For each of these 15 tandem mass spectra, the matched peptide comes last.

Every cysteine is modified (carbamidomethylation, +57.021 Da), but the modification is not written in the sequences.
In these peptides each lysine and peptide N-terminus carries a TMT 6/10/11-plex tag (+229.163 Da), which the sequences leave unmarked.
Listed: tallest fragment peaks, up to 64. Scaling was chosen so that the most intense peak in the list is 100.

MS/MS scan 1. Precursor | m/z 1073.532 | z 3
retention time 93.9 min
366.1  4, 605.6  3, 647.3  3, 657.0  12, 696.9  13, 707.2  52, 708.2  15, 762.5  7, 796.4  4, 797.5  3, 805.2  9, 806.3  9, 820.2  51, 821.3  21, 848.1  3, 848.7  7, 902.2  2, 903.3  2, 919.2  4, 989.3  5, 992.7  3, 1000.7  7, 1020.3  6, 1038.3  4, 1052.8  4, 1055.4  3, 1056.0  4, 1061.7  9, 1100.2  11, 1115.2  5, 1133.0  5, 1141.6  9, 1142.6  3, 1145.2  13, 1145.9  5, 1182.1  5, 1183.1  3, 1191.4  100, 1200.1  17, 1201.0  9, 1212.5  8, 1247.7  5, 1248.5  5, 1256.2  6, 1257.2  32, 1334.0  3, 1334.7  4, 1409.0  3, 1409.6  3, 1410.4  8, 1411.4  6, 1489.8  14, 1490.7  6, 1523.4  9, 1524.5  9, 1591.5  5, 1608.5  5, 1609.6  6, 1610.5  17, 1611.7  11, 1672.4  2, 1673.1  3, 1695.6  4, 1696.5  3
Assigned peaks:
* 707.2 = y7
* 820.2 = y8
* 919.2 = y9
* 1020.3 = y10
* 1608.5 = y15
* 805.2 = y15++
* 1695.6 = y16
* 848.7 = y16++
* 1410.4 = b11
* 1523.4 = b12
* 1610.5 = b13
* 1100.2 = b18++
* 1200.1 = b20++
* 902.2 = y9-NH3
* 1141.6 = b19-H2O++
* 1191.4 = b20-H2O++
* 1061.7 = y20-H2O++ or y20-NH3++
* 708.2 = y7 isotope
* 821.3 = y8 isotope
* 1411.4 = b11 isotope
* 1524.5 = b12 isotope
* 1609.6 = y15 isotope
* 1611.7 = b13 isotope
* 1696.5 = y16 isotope
Candidate: SDNFNTGNMTVLSPYLNTTVLPSSSSSR (fairly confident)
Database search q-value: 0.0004

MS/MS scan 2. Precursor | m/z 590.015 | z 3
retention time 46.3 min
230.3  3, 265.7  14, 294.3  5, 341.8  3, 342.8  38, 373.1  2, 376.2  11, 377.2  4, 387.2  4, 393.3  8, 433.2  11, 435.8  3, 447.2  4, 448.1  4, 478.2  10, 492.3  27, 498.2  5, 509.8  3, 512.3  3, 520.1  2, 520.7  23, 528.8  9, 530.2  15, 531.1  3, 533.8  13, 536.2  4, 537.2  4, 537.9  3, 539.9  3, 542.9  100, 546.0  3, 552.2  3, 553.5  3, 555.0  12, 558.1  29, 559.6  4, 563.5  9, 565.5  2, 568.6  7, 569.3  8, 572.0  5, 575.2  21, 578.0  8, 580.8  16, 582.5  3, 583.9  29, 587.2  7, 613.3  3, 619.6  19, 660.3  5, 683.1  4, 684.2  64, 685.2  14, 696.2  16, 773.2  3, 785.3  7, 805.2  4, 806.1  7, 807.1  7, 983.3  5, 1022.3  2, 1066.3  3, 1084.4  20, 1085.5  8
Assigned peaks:
* 376.2 = y1
* 433.2 = y2
* 530.2 = y3
* 265.7 = y3++
* 587.2 = y4
* 684.2 = y5
* 342.8 = y5++
* 785.3 = y6
* 393.3 = y6++
* 498.2 = y8++
* 613.3 = b3
* 773.2 = b4
* 492.3 = b6++
* 1084.4 = b7
* 542.9 = b7++
* 619.6 = b9++
* 533.8 = b7-H2O++
* 583.9 = p-H2O+++
* 531.1 = y3 isotope
* 685.2 = y5 isotope
* 1085.5 = b7 isotope
Candidate: RQVCPLTPGPGK (confident)
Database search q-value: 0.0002

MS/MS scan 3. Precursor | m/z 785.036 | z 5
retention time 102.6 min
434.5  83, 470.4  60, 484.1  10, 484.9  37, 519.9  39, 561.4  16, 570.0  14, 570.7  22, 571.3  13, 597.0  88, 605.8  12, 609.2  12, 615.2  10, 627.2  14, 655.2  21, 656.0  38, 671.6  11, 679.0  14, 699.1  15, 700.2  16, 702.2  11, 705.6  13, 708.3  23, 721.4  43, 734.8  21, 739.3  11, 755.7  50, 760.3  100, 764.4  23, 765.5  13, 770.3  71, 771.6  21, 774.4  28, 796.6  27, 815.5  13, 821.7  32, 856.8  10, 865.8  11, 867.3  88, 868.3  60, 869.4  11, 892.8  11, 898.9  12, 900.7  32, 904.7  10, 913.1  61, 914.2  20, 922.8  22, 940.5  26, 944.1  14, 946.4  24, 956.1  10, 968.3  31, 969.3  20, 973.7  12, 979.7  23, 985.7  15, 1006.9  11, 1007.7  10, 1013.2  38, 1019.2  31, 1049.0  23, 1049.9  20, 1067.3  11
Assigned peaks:
* 484.1 = y4
* 571.3 = y5
* 699.1 = y6
* 770.3 = y7
* 867.3 = y8
* 968.3 = y9
* 1067.3 = y10
* 721.4 = y14++
* 900.7 = y18++
* 944.1 = y19++
* 1049.0 = y21++
* 627.2 = b4
* 609.2 = b4-H2O
* 969.3 = y9 isotope
Candidate: AQVVLQAVTAVQTANTPLSGTTVSESAVTPAQSPVLR (fairly confident)
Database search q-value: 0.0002

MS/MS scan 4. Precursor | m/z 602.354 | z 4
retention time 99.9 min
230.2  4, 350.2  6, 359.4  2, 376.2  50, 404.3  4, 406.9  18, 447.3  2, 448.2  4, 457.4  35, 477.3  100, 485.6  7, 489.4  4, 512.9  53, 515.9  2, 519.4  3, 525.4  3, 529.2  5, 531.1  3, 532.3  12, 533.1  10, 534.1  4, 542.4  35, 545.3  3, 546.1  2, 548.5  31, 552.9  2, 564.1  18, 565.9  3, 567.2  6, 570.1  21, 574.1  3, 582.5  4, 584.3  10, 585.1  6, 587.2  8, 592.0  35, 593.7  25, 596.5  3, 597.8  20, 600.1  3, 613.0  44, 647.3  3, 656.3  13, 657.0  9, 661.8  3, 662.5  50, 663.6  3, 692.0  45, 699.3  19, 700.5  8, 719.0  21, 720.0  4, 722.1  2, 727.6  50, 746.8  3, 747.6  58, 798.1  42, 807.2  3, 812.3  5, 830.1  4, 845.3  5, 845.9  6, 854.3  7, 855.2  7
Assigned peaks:
* 477.3 = y8++
* 512.9 = y9++
* 548.5 = y10++
* 613.0 = y11++
* 662.5 = y12++
* 719.0 = y13++
* 747.6 = y14++
* 798.1 = y15++
* 532.3 = y15+++
* 570.1 = y16+++
* 529.2 = b3
* 699.3 = b5
* 406.9 = b6++
* 592.0 = b10++
* 656.3 = b11++
* 692.0 = b12++
* 727.6 = b13++
Candidate: AVEAVLTGLVEAAPRPEVLSR (confident)
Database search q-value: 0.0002

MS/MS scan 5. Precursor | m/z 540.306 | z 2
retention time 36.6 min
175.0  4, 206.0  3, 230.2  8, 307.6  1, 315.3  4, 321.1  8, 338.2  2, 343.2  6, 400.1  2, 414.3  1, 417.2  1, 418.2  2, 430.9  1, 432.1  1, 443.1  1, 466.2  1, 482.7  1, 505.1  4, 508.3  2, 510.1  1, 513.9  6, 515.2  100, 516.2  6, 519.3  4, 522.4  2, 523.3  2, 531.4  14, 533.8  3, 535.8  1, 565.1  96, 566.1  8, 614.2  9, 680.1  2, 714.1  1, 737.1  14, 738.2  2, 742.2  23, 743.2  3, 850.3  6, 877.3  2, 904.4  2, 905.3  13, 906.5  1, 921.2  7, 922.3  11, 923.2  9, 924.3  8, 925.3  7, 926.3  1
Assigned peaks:
* 175.0 = y1
* 338.2 = y2
* 565.1 = y4
* 737.1 = y6
* 343.2 = b1
* 515.2 = b3
* 614.2 = b4
* 742.2 = b5
* 905.3 = b6
* 321.1 = y2-NH3
* 531.4 = p-H2O++
* 516.2 = b3 isotope
* 566.1 = y4 isotope
* 738.2 = y6 isotope
* 743.2 = b5 isotope
* 906.5 = b6 isotope
Candidate: LGDVQYR (confident)
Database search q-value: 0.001

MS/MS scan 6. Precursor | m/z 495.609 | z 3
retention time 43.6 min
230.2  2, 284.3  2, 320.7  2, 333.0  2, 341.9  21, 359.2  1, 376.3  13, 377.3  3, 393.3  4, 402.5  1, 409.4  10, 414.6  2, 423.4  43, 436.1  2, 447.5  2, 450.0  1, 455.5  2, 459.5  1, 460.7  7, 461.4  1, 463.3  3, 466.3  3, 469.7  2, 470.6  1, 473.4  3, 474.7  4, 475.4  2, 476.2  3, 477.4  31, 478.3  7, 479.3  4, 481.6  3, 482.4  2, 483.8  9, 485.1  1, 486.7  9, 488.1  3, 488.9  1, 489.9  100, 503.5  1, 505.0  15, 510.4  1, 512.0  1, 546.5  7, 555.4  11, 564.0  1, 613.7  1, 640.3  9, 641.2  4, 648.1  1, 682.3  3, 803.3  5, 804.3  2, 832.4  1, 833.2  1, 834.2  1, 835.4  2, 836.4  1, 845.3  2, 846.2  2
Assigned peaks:
* 376.3 = y1
* 477.4 = y2
* 640.3 = y3
* 803.3 = y4
* 466.3 = b2
* 682.3 = b4
* 341.9 = b4++
* 845.3 = b5
* 423.4 = b5++
* 505.0 = b6++
* 555.4 = b7++
* 489.9 = p-H2O+++
* 377.3 = y1 isotope
* 478.3 = y2 isotope
* 641.2 = y3 isotope
* 804.3 = y4 isotope
Candidate: VHTDYYTK (confident)
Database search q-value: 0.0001

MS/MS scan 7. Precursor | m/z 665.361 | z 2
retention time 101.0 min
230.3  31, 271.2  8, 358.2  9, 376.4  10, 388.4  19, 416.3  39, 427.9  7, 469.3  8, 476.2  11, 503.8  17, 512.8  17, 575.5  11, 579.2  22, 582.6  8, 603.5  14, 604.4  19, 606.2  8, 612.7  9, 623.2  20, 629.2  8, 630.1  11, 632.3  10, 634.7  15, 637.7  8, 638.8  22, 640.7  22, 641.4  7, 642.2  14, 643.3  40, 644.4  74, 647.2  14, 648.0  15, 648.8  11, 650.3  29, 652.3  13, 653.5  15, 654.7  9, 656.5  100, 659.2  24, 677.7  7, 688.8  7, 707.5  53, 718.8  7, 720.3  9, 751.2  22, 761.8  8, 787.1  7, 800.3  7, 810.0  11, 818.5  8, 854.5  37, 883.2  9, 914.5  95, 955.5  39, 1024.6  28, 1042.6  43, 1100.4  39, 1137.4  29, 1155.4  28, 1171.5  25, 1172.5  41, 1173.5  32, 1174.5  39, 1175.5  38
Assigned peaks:
* 476.2 = y4
* 623.2 = y5
* 376.4 = y6++
* 914.5 = y7
* 416.3 = b1
* 579.2 = b2
* 707.5 = b3
* 854.5 = b4
* 955.5 = b5
* 1042.6 = b6
* 271.2 = y2-NH3
* 358.2 = y3-NH3
* 606.2 = y5-NH3
* 1024.6 = b6-H2O
* 388.4 = a1
* 656.5 = p-H2O++
Candidate: WYQFTSLR (confident)
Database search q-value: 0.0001

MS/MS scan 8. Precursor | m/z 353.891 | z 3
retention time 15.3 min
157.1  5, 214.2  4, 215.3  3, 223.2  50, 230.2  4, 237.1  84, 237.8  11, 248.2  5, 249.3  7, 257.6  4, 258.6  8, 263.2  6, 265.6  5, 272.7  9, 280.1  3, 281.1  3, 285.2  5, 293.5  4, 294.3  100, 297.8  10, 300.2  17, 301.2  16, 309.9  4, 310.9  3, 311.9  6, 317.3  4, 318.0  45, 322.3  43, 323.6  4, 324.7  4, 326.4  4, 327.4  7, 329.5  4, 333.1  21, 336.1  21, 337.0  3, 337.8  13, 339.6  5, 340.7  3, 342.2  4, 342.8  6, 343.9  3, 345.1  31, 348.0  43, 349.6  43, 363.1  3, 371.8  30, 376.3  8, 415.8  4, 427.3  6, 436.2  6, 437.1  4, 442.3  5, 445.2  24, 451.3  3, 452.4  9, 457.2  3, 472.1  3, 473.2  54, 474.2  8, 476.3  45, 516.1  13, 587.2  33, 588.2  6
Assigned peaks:
* 376.3 = y1
* 445.2 = a3
* 237.1 = y2++ or b3++
* 294.3 = y4++ or b5++
* 473.2 = y2 or b3
* 587.2 = y4 or b5
* 348.0 = p-H2O+++
Candidate: VSGGGPK (fairly confident)
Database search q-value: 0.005

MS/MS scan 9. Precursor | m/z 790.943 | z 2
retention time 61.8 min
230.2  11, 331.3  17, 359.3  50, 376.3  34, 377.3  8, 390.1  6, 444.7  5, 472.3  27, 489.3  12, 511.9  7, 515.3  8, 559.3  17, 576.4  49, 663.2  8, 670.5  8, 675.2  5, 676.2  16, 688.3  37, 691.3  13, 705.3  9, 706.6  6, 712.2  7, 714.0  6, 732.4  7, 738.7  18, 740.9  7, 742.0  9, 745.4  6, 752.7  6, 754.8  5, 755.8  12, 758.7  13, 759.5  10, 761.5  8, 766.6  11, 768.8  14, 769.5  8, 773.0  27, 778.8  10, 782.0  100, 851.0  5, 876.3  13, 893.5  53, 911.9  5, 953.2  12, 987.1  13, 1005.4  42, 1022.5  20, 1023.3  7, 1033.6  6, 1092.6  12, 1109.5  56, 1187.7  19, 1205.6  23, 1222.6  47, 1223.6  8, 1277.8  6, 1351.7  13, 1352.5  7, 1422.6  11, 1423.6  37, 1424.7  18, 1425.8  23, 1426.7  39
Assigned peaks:
* 376.3 = y1
* 489.3 = y2
* 576.4 = y3
* 705.3 = y4
* 893.5 = y6
* 1022.5 = y7
* 511.9 = y7++
* 1109.5 = y8
* 1222.6 = y9
* 359.3 = b1
* 559.3 = b3
* 688.3 = b4
* 876.3 = b6
* 1005.4 = b7
* 1205.6 = b9
* 670.5 = b4-H2O
* 331.3 = a1
* 472.3 = b2 or y2-NH3
* 1092.6 = b8 or y8-NH3
* 782.0 = p-H2O++
* 377.3 = y1 isotope
* 1023.3 = y7 isotope
* 1223.6 = y9 isotope
Candidate: EISETSESLK (confident)
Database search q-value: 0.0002

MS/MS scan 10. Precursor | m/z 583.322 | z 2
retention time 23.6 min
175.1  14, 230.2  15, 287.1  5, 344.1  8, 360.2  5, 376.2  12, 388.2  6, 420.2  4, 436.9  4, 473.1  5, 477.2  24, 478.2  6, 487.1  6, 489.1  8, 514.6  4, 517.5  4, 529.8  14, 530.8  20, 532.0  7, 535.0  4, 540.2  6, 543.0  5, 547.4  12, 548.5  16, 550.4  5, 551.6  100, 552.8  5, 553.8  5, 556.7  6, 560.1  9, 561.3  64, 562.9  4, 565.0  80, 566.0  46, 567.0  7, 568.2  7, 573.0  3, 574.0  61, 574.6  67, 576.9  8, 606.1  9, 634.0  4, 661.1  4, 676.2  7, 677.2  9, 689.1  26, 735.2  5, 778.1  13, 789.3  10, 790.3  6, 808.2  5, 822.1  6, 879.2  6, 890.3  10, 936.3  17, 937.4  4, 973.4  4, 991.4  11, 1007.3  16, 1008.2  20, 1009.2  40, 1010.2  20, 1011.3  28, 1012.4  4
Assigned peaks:
* 175.1 = y1
* 735.2 = y7
* 344.1 = b1
* 676.2 = b5
* 789.3 = b6
* 890.3 = b7
* 991.4 = b8
* 360.2 = y3-NH3
* 473.1 = y4-NH3
* 973.4 = b8-H2O
* 574.6 = p-H2O++
* 790.3 = b6 isotope
Candidate: NSTGSLTTR (confident)
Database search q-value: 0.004

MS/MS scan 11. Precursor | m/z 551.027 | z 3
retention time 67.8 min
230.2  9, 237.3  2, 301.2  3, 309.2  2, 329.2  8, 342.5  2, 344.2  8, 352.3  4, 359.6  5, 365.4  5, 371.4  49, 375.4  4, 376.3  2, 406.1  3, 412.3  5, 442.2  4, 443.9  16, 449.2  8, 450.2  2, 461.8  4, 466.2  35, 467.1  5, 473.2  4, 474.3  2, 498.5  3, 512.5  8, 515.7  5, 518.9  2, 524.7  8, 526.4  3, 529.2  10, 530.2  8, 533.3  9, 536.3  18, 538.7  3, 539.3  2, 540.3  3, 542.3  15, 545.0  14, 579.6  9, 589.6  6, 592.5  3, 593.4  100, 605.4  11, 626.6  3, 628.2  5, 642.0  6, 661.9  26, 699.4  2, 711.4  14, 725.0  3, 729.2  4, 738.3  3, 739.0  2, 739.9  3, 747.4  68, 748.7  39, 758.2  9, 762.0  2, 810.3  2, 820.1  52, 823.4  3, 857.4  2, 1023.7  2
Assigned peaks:
* 466.2 = y4
* 823.4 = y5
* 412.3 = y5++
* 461.8 = y6++
* 1023.7 = y7
* 512.5 = y7++
* 605.4 = y9++
* 661.9 = y10++
* 329.2 = b1
* 442.2 = b2
* 529.2 = b3
* 365.4 = b5++
* 593.4 = b7++
* 642.0 = b8++
* 449.2 = y4-NH3
* 711.4 = b5-H2O
* 301.2 = a1
* 545.0 = p-H2O+++
* 450.2 = y4-NH3 isotope
* 467.1 = y4 isotope
Candidate: VISVTVKPPPR (confident)
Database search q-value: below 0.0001

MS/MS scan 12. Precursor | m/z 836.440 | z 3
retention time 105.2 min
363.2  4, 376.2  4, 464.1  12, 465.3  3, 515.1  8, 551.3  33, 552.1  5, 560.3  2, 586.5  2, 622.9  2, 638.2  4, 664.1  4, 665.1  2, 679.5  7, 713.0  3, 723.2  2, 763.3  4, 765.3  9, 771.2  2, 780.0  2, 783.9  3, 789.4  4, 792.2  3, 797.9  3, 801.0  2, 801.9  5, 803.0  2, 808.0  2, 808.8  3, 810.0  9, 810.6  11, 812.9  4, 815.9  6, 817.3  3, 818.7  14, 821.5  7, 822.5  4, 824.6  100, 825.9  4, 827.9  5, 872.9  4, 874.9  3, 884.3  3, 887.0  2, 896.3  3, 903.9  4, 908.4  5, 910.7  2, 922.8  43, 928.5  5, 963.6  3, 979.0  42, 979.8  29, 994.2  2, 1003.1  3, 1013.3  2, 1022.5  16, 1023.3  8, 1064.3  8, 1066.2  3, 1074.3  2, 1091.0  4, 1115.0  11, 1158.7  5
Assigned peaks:
* 363.2 = y3
* 464.1 = y4
* 551.3 = y5
* 763.3 = y7
* 560.3 = b3
* 922.8 = b16++
* 979.0 = b17++
* 1022.5 = b18++
* 1115.0 = b20-H2O++ or b20-NH3++
* 552.1 = y5 isotope
Candidate: NSEATSALAGLLEEEVLSTTSR (fairly confident)
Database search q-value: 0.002

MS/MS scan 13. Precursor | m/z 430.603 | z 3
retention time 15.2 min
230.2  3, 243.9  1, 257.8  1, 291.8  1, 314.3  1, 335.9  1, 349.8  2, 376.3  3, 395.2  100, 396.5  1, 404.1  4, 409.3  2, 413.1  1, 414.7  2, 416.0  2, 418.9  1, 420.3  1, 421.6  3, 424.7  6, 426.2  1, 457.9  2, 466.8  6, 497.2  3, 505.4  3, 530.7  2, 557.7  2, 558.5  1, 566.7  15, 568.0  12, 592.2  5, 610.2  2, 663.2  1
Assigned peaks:
* 376.3 = y1
* 505.4 = y2
* 592.2 = y3
* 497.2 = b2-NH3
* 424.7 = p-H2O+++
Candidate: RQIASEK (fairly confident)
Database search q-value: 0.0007

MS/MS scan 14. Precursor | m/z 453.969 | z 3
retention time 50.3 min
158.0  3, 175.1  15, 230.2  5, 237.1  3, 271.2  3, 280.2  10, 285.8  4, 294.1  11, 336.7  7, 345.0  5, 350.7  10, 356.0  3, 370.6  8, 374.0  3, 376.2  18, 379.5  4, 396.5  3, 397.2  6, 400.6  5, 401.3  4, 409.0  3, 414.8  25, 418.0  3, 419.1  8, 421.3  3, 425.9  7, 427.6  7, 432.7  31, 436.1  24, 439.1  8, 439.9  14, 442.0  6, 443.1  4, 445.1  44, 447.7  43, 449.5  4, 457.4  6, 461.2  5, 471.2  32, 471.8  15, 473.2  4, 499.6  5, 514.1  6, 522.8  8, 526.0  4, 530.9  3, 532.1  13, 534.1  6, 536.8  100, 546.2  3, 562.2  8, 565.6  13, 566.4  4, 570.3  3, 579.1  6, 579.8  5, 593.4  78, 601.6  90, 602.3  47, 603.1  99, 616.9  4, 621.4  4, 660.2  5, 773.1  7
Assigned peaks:
* 175.1 = y1
* 419.1 = y3
* 532.1 = y4
* 660.2 = y5
* 294.1 = b1++
* 350.7 = b2++
* 414.8 = b3++
* 471.2 = b4++
* 536.8 = b5++
* 593.4 = b6++
Candidate: KLQLMLR (confident)
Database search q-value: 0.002

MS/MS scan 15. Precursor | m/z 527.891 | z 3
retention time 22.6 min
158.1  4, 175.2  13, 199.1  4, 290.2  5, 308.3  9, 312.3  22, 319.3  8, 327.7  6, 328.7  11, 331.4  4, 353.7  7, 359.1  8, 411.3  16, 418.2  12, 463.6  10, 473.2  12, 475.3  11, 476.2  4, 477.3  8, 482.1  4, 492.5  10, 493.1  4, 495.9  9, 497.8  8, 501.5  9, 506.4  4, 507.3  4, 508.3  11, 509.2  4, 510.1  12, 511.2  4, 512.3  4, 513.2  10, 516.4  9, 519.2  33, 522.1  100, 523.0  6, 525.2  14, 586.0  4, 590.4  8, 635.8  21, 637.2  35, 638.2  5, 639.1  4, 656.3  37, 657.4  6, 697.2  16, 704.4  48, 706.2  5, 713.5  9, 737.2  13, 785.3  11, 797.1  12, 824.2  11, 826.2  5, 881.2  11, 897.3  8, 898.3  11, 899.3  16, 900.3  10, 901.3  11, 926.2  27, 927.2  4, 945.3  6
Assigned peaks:
* 175.2 = y1
* 312.3 = y2
* 411.3 = y3
* 525.2 = y4
* 656.3 = y5
* 328.7 = y5++
* 785.3 = y6
* 945.3 = y7
* 473.2 = y7++
* 477.3 = b2
* 637.2 = b3
* 797.1 = b4
* 926.2 = b5
* 463.6 = b5++
* 635.8 = b8++
* 704.4 = b9++
* 158.1 = y1-NH3
* 508.3 = y4-NH3
* 522.1 = p-H2O+++
* 509.2 = y4-NH3 isotope
* 638.2 = b3 isotope
* 657.4 = y5 isotope
* 927.2 = b5 isotope
Candidate: CSCCEMNVHR (confident)
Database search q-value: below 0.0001

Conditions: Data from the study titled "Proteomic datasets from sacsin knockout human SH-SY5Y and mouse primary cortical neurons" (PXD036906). Source organism: Mus musculus. Enzyme used for proteolysis: trypsin. Peptide fragmentation: CID. Fragment m/z values are accurate only to about 0.5.